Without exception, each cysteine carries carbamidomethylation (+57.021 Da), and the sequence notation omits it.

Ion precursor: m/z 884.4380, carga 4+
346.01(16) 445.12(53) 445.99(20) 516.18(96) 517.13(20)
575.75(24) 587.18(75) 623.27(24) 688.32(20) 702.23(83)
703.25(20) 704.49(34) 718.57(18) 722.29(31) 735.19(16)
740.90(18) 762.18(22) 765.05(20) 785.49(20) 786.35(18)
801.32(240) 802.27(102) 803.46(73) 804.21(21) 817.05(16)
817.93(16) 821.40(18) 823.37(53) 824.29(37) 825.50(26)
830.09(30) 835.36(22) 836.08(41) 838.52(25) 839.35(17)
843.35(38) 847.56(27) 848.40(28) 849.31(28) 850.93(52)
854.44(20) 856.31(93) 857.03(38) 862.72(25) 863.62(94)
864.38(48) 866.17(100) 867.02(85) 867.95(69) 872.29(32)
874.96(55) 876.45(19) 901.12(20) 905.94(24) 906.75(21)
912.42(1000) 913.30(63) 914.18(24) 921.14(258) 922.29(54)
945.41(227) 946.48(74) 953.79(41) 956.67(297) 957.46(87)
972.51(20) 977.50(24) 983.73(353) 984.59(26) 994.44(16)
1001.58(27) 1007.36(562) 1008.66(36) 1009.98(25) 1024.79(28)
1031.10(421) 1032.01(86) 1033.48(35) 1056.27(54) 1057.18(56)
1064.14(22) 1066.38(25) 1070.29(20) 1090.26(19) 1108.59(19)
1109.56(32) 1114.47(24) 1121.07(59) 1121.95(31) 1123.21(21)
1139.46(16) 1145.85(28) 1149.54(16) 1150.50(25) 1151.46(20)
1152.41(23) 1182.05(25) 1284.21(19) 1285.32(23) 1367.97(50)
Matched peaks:
y18++: 863.62
y19++: 921.14
y20++: 956.67
y23++: 1121.07
y26+++: 856.31
y28+++: 912.42
y30+++: 983.73
y32+++: 1031.10
b4: 445.12
b5: 516.18
b6: 587.18
b7: 702.23
b8: 801.32
b11: 1066.38
y21++ or y31+++: 1007.36
b4 iso1: 445.99
b5 iso1: 517.13
b7 iso1: 703.25
b8 iso1: 802.27
Peptide: [Acetyl]-STDVAADVPAPEVEVTADPVVETTAEAAAGDAKPAK
Conf.: probable
Calculated mass: 3533.7261 Da; Error: -0.9 ppm; Explained intensity: 58%; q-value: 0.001; Observed mass: 3533.723 Da

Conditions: enzyme=trypsin. Precursors were fragmented using CID. Fragments were measured at unit resolution, so match them within 0.5 m/z.